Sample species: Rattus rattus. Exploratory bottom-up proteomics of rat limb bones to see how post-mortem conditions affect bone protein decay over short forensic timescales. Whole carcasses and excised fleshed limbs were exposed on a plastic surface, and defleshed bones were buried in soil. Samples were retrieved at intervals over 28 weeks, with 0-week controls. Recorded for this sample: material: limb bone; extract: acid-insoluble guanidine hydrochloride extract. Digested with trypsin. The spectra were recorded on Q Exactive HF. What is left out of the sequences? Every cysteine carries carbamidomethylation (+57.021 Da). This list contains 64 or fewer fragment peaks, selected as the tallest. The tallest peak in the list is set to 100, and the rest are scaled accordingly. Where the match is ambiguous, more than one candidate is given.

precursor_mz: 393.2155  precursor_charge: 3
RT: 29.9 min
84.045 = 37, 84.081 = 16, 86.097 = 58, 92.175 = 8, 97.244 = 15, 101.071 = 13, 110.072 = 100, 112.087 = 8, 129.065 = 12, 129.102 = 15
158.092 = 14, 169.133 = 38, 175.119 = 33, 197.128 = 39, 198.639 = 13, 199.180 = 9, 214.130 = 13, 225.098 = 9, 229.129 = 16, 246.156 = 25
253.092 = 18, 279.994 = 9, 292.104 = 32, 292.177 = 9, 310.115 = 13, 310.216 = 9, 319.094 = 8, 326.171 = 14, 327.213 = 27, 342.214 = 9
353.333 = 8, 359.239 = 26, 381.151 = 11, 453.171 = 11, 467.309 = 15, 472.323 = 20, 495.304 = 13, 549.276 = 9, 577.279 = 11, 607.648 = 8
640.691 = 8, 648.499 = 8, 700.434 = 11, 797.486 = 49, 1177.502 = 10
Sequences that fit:
#1 AGDHPVELLAR - 0.99
Precursor mass error: -0.4 ppm | Share of listed intensity explained: 68% | Backbone bonds with an ion: 7 of 10 | Protein: SPARC (Sparc, P16975) | Location: 206-216 | Observed mass: 1176.625 Da | Order taken from the database: A1-G2, D3-H4, V6-E7
Explained peaks: 110.072 -> Imm-H; 86.097 -> Imm-L/I; 797.486 -> y7; 197.128 -> int(PV); 169.133 -> int(PV-28); 84.045 -> Imm-E-18; 175.119 -> y1; 359.239 -> y3; 246.156 -> y2; 472.323 -> y4; 253.092 -> int(DH); 229.129 -> y2-17; 326.171 -> int(PVE); 158.092 -> y1-17; 101.071 -> a2; 310.115 -> int(GDH); 129.065 -> b2; 381.151 -> b4; 700.434 -> y6; 342.214 -> y3-17; 225.098 -> int(DH-28); 292.177 -> y5-18^2+; 112.087 -> Imm-R-17